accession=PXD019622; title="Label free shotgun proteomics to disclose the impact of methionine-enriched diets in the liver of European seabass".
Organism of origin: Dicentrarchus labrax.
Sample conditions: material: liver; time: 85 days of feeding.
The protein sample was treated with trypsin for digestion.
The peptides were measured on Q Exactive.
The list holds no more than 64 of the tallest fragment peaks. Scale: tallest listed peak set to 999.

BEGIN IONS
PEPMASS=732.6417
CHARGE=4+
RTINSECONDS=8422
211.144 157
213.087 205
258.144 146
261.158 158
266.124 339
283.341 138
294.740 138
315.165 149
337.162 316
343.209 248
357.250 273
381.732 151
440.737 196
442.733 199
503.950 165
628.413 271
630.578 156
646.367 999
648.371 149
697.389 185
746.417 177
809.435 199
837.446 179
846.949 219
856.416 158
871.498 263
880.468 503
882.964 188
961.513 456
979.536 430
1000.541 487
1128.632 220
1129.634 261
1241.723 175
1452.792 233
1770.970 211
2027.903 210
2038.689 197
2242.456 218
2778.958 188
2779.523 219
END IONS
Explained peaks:
  258.144 KE internal
  266.124 b3
  337.162 b4
  440.737 b9++
  628.413 y5
  646.367 b7
  809.435 b8
  837.446 y14-H2O++
  871.498 y7
  880.468 b9
  979.536 b10
  1000.541 y8
  1128.632 y9
  1129.634 y9 iso1
  1241.723 y10
Best hit: GHAAPVLYAVWAETGYLKENELLNLR
Confidence in the match: 0.90
Modifications: none
Calculated mass: 2926.5341 Da
Share of listed intensity explained: 49%
Bond coverage: 11 of 25
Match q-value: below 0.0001
Observed mass: 2926.538 Da
Stretches of unproven order: G1-A3, P5-L7, W11-Y16, N20-E21, L22-R26